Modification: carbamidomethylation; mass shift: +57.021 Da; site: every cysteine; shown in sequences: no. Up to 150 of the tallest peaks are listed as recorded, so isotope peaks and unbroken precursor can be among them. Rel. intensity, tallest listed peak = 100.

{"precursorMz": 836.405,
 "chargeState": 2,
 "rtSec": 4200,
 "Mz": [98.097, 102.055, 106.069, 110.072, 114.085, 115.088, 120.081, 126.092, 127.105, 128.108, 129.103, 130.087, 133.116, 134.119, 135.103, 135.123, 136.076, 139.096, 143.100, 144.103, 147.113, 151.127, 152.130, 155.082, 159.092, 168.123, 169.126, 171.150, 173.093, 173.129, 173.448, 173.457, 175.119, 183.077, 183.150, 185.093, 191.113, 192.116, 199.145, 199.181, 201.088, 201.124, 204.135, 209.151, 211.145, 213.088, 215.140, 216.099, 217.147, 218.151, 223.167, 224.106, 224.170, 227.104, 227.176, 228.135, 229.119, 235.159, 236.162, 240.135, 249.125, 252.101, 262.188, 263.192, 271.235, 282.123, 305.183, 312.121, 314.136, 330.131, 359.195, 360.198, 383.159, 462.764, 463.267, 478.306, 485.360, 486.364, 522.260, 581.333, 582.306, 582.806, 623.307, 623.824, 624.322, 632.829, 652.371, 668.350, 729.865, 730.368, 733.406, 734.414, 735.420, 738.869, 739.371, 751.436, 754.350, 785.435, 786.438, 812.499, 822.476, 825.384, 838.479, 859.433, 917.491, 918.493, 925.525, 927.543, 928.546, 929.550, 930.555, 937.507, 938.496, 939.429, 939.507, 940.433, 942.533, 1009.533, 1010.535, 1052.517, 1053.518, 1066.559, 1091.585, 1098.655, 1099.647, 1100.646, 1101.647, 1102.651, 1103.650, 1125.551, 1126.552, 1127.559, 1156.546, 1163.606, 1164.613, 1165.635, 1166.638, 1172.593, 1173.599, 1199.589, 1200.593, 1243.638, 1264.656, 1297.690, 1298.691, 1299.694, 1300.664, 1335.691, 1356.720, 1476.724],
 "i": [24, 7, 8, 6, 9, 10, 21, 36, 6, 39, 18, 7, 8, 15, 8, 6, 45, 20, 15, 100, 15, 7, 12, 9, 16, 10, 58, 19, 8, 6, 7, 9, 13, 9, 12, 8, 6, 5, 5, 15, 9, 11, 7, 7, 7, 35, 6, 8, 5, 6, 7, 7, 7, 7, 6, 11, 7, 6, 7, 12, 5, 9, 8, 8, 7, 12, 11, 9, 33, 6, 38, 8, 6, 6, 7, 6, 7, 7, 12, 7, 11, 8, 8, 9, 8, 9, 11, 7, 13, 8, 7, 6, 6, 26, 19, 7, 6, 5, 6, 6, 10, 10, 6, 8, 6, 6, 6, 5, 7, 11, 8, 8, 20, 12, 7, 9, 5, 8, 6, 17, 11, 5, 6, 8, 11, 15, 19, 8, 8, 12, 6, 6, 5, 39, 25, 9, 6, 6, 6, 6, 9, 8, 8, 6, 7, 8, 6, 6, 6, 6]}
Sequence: GSLNTFLNAMTYPDK
Confidence: 0.90
Modifications: none
Molecular formula: C74H114N18O24S
Theoretical neutral mass: 1670.7974 Da
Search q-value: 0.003
Neutral mass: 1670.795 Da
Interpreted peaks: 120.081 is imm. F, 129.103 is y1-H2O, 130.087 is y1-NH3, 136.076 is imm. Y, 147.113 is y1, 240.135 is b3-H2O, 359.195 is y3, 360.198 is y3 isotope, 522.260 is y4, 623.307 is y5, 754.350 is y6, 825.384 is y7, 939.429 is y8, 940.433 is y8 isotope, 1052.517 is y9, 1053.518 is y9 isotope, 1199.589 is y10

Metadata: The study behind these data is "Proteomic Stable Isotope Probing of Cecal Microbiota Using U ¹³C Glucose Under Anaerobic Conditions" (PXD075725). Experimental condition: organism: mouse cecal microbiota; treatment: 100% U-13C glucose labelling; medium: deoxygenated M9 medium with 0.3 g/L sodium thioglycolate; setting: anaerobic incubation. Digestion enzyme: trypsin. Fragmentation: HCD; instrument: Orbitrap Fusion Lumos.